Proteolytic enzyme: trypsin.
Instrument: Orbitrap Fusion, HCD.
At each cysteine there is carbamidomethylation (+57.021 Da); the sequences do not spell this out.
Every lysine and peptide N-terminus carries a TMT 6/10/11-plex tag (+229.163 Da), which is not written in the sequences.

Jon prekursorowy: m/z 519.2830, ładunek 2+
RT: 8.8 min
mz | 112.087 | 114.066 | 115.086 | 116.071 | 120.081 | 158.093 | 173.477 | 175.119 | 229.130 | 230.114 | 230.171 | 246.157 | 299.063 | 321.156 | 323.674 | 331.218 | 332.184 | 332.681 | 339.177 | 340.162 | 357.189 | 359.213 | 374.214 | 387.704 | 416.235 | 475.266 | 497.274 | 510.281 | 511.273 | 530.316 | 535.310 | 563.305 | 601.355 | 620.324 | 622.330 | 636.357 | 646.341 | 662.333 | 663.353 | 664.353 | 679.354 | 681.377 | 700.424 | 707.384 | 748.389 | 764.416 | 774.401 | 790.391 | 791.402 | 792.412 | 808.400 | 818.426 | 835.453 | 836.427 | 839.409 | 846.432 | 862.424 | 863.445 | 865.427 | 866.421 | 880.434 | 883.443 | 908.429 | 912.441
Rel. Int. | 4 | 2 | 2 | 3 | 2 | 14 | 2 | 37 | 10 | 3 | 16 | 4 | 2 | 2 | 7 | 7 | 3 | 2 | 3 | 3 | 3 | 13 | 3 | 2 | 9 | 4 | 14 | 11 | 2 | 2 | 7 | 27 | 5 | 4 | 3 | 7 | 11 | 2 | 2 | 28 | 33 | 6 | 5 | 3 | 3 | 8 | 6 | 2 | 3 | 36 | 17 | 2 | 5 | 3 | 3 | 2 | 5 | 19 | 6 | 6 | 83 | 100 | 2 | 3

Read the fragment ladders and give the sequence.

For precursor m/z 519.2830 and charge 2+: neutral mass 1036.551 Da.

The y series goes from the C-terminus, and its starting value is water plus a proton (19.018):
y1 175.119: +156.101 = R
y2 246.157: +71.038 = A
y3 374.214: +128.057 = Q
y4 475.266: +101.052 = T
y5 622.330: +147.064 = F
y6 679.354: +57.024 = G
Remaining mass between the last y ion and MH+: 358.20 = E with the terminal +229.16

b ions, from the N-terminus, starting at a proton (1.007):
b1 359.213: +358.206 = E with the terminal +229.16
b2 416.235: +57.022 = G
b3 563.305: +147.070 = F
b4 664.353: +101.048 = T
b5 792.412: +128.059 = Q
b6 863.445: +71.033 = A
Remainder from the last b ion to MH+ minus water: 156.10 = R

Record: peptide EGFTQAR, matched; mass 1036.550 Da, calculated.

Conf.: almost certain, 99%
Peak labels: 175.119 -> y1, 246.157 -> y2, 374.214 -> y3, 475.266 -> y4, 622.330 -> y5, 679.354 -> y6, 359.213 -> b1, 416.235 -> b2, 563.305 -> b3, 664.353 -> b4, 792.412 -> b5, 863.445 -> b6, 158.093 -> y1-17, 229.130 -> y2-17, 357.189 -> y3-17, 662.333 -> y6-17, 646.341 -> b4-18, 774.401 -> b5-18, 331.218 -> a1, 535.310 -> a3, 636.357 -> a4, 764.416 -> a5, 835.453 -> a6, 510.281 -> p-18^2, 230.114 -> TQ internal, 112.087 -> immonium R-17, 120.081 -> immonium F, 230.171 -> intact tag